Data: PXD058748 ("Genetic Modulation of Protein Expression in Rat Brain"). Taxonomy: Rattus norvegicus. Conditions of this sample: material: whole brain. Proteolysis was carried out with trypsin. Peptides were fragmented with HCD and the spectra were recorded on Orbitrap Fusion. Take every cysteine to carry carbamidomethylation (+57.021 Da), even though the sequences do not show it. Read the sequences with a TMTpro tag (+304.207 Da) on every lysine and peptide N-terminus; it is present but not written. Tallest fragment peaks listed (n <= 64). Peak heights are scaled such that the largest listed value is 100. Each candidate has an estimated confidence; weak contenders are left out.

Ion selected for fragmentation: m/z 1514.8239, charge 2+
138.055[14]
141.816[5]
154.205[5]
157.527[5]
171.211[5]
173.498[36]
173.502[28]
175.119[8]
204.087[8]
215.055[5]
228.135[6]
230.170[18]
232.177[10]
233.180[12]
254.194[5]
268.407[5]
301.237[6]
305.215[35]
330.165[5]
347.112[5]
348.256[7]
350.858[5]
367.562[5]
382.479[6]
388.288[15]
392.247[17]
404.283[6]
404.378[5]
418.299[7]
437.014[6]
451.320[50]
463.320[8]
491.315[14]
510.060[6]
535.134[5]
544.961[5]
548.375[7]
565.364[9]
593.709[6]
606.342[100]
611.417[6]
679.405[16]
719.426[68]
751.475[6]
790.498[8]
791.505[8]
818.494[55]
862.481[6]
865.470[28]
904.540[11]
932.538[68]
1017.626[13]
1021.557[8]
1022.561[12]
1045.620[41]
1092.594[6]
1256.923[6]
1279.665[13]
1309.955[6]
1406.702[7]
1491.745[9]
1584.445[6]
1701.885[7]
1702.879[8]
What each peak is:
451.320	y1+ +K
565.364	y2+ +N
679.405	y3+ +N
865.470	y5+ +GE
1021.557	y7+ +GV
1092.594	y8+ +A
392.247	b1+ +S
491.315	b2+ +V
606.342	b3+ +D
719.426	b4+ +L
818.494	b5+ +V
932.538	b6+ +N
1045.620	b7+ +L
463.320	a2+
790.498	a5+
904.540	a6+
1017.626	a7+
228.135	internal NL
305.215	tag ion
Sequence: SVDLVNLPSVPLPDGEAGVGENNK [almost certain, 99%]
Mods: only the fixed ones
Molecular formula: C120[13C]14H220N30[15N]4O44
Precursor error: -1.4 ppm
Bond coverage: 13 of 23
Observed mass: 3027.633 Da